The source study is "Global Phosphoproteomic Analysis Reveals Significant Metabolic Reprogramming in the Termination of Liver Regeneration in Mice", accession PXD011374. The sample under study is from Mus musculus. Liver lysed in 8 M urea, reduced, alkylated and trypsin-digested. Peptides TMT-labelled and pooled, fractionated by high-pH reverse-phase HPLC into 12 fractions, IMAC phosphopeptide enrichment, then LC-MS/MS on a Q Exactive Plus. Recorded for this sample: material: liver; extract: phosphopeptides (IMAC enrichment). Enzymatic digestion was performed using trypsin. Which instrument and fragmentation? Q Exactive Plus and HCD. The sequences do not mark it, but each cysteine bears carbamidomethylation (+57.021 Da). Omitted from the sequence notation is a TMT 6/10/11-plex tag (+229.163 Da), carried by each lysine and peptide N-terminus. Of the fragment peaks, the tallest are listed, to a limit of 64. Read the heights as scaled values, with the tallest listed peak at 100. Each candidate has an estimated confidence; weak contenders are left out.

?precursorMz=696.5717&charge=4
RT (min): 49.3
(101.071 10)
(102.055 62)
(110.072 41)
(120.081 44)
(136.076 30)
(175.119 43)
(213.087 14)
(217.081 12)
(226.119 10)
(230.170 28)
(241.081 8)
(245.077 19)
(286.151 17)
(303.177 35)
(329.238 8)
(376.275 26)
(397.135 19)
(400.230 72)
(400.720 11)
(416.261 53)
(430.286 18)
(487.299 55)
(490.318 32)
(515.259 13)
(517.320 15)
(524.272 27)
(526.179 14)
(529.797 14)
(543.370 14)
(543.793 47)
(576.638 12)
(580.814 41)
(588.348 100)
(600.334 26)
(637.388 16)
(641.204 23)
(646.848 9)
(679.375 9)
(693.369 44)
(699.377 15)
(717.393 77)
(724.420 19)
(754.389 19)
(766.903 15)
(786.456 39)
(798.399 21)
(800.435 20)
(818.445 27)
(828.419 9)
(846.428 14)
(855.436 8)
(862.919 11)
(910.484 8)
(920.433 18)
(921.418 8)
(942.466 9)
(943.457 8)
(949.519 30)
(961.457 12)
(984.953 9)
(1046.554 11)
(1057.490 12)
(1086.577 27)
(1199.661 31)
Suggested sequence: VTLQDYHLPDS(ph)DEDEETAIQR
Confidence: high
Other candidates: -
PTMs: phosphorylation on S11
Chemical formula: C112[13C]4H181N29[15N]O47P
Precursor mass error: +1.4 ppm
Matched intensity: 60%
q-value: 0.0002
Protein's organism: Mus musculus
Precursor neutral mass: 2782.258 Da
Fragment assignments: 175.12 -> y1, 303.18 -> y2, 416.26 -> y3, 487.30 -> y4, 588.35 -> y5, 717.39 -> y6, 846.43 -> y7, 961.46 -> y8, 329.24 -> b1, 430.29 -> b2, 543.37 -> b3, 786.46 -> b5, 949.52 -> b6, 1086.58 -> b7, 543.79 -> b7²⁺, 1199.66 -> b8, 600.33 -> b8²⁺, 286.15 -> y2-NH3, 699.38 -> y6-H2O, 828.42 -> y7-H2O, 798.40 -> b12-H3PO4²⁺, 862.92 -> b13-H3PO4²⁺, 920.43 -> b14-H3PO4²⁺, 984.95 -> b15-H3PO4²⁺, 213.09 -> internal-PD, 217.08 -> internal-DE-CO, 245.08 -> internal-DE, 101.07 -> Q immonium, 102.06 -> E immonium, 110.07 -> H immonium, 136.08 -> Y immonium, 230.17 -> intact tag